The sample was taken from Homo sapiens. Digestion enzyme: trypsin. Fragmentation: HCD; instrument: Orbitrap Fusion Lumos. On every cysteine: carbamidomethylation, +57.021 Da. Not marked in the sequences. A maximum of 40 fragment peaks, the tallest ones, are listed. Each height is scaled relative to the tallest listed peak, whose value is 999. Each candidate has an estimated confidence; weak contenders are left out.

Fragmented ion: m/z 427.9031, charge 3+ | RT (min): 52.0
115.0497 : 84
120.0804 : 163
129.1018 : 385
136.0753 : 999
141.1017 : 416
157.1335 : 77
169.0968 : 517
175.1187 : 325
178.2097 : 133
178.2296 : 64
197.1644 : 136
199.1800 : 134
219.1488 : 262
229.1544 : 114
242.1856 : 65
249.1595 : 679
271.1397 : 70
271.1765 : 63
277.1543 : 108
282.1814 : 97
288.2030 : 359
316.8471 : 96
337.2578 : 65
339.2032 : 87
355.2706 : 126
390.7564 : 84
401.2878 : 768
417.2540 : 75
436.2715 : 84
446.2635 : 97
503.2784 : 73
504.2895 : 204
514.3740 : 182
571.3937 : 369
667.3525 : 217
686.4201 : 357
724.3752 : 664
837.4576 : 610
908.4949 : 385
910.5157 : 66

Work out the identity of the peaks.
136.0753: Y immonium, 141.1017: internal PA-CO, 169.0968: internal PA, 175.1187: y1, 249.1595: a2, 277.1543: b2, 282.1814: internal LPA, 339.2032: internal PALG, 417.2540: y2, 503.2784: y8²⁺, 504.2895: y3, 667.3525: y4, 724.3752: y5, 837.4576: y6, 908.4949: y7

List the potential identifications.
1) YLPALGYSK[+114.0429]R, 99%